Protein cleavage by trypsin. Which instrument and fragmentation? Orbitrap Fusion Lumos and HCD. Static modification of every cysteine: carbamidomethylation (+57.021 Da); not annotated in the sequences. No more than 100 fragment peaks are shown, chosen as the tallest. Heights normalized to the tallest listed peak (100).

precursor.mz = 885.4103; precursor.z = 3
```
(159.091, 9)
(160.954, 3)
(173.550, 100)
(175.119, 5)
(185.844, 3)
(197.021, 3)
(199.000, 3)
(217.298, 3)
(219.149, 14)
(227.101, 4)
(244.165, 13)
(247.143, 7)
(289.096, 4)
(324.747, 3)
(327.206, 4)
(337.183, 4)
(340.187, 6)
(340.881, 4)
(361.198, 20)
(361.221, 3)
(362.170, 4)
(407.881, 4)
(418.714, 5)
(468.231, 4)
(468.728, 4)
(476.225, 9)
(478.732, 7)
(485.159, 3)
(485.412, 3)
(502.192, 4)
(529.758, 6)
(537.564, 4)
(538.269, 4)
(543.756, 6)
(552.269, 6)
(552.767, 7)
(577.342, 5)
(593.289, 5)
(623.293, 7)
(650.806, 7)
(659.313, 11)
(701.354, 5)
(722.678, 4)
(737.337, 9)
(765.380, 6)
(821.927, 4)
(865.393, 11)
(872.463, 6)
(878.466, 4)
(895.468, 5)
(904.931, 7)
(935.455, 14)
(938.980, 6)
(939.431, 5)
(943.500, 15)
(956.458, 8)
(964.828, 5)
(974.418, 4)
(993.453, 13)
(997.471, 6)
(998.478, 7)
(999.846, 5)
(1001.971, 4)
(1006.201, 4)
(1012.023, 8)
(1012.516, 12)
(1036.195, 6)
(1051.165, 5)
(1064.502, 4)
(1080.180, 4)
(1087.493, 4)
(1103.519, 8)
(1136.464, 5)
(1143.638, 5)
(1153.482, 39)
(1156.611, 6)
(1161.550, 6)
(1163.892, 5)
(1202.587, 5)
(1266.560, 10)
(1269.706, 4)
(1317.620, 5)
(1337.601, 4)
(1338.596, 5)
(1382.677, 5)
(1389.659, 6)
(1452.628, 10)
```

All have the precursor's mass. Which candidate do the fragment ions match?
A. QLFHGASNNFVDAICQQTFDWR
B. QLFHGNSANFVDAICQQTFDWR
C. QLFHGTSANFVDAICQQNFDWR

C, i.e. QLFHGTSANFVDAICQQNFDWR.

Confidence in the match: 0.99
Peaks accounted for: 175.12 is y1, 361.20 is y2, 476.23 is y3, 623.29 is y4, 737.34 is y5, 865.39 is y6, 993.45 is y7, 1153.48 is y8, 1266.56 is y9, 1337.60 is y10, 1452.63 is y11, 956.46 is b9, 478.73 is b9(2+), 1103.52 is b10, 552.27 is b10(2+), 1202.59 is b11, 1317.62 is b12, 659.31 is b12(2+), 1136.46 is y8-NH3, 939.43 is b9-NH3, 543.76 is b10-NH3(2+), 593.29 is b11-NH3(2+), 650.81 is b12-NH3(2+), 361.22 is a3, 362.17 is FVD internal, 159.09 is imm(W), 552.77 is b10(2+) isotope, 1338.60 is y10 isotope